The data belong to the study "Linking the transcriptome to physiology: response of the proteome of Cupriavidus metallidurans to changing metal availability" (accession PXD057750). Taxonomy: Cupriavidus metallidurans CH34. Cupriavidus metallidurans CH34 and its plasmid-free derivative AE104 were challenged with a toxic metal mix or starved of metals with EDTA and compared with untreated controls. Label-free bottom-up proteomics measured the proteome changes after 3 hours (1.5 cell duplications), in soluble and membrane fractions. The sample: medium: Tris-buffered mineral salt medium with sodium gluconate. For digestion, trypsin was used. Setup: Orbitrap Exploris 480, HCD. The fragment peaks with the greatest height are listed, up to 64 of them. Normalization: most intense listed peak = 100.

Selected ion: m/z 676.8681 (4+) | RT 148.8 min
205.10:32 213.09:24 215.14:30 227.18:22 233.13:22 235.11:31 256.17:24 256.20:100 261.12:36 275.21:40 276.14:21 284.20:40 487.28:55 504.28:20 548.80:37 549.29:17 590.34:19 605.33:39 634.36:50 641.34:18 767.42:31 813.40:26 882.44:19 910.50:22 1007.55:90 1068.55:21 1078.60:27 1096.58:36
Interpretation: (+57.02)-LILSGFHEAALAAFGAAPYIFPDKK
Certainty: 0.20
Other possibilities: LILSGFH(+57.02)EAALAAFGAAPYIFPDKK - 0.15
The site of the modification is ambiguous.
Labelled peaks (top candidate):
mz,ion
205.10,int. GF
213.09,int. PD
227.18,int. IL
233.13,int. PY-CO
256.20,a_2
261.12,int. PY
275.21,y_2
276.14,int. AFG
284.20,b_2
487.28,y_4
504.28,y_8^2+
548.80,b_10^2+
605.33,b_11^2+
634.36,y_5
910.50,y_7
1007.55,y_8
1078.60,y_9
1096.58,b_10